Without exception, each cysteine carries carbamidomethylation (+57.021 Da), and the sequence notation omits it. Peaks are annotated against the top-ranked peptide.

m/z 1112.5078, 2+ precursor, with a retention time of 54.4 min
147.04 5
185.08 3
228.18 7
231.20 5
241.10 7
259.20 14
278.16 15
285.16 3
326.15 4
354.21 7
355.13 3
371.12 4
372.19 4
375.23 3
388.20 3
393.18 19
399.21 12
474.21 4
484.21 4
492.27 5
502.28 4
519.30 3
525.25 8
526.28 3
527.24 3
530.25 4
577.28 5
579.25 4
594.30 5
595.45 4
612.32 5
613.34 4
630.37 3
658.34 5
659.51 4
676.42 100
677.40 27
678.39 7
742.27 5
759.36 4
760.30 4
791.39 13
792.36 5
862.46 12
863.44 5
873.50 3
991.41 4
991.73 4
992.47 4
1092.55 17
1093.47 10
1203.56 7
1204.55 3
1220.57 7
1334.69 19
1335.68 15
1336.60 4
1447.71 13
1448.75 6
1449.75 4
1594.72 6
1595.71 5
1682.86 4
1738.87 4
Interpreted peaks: 147.04: y1 +K; 278.16: y2 +M; 393.18: y3 +D; 492.27: y4 +V; 579.25: y5 +S; 676.42: y6 +P; 791.39: y7 +D; 862.46: y8 +A; 991.41: y9 +E; 1092.55: y10 +T; 1220.57: y11 +Q; 1334.69: y12 +N; 1447.71: y13 +L; 1594.72: y14 +F; 1738.87: y16 +GS; 259.20: b2 +EE; 372.19: b3 +L; 630.37: b6 +NGS; 375.23: y3-H2O; 474.21: y4-H2O; 658.34: y6-H2O; 1203.56: y11-NH3; 241.10: b2-H2O; 354.21: b3-H2O; 525.25: b5-H2O; 612.32: b6-H2O; 759.36: b7-H2O; 760.30: b7-NH3; 873.50: b8-NH3; 231.20: a2; 677.40: y6 M+1; 792.36: y7 M+1; 863.44: y8 M+1; 1093.47: y10 M+1; 1204.55: y11-NH3 M+1; 1335.68: y12 M+1; 1448.75: y13 M+1; 1595.71: y14 M+1
Assignment: EELNGSFLNQTEADPSVDMK
P(correct): 0.99
Not ruled out: none close
Modifications: none; Chemical formula: C93H146N24O37S; Monoisotopic mass: 2223.0001 Da; Intensity explained: 78%; Cleavages seen: 17 of 19; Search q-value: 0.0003; Protein match: Serine/arginine repetitive matrix protein 2 (Srrm2, Q8BTI8); Protein's organism: Mus musculus; Observed mass: 2223.001 Da; Order not shown by the fragments: G5-S6

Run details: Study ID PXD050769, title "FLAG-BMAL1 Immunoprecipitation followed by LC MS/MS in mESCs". The origin of the sample is Mus musculus. Sample details: strain: embryonic stem cells; material: nuclear extract; genotype: FLAG-BMAL1 expressing; treatment: anti-FLAG immunoprecipitation; extract: anti-FLAG pull-down, on-bead tryptic digest. The peptides come from proteins digested with trypsin. Acquired on LTQ Orbitrap with HCD. MS2 resolution: low (0.5 m/z tolerance).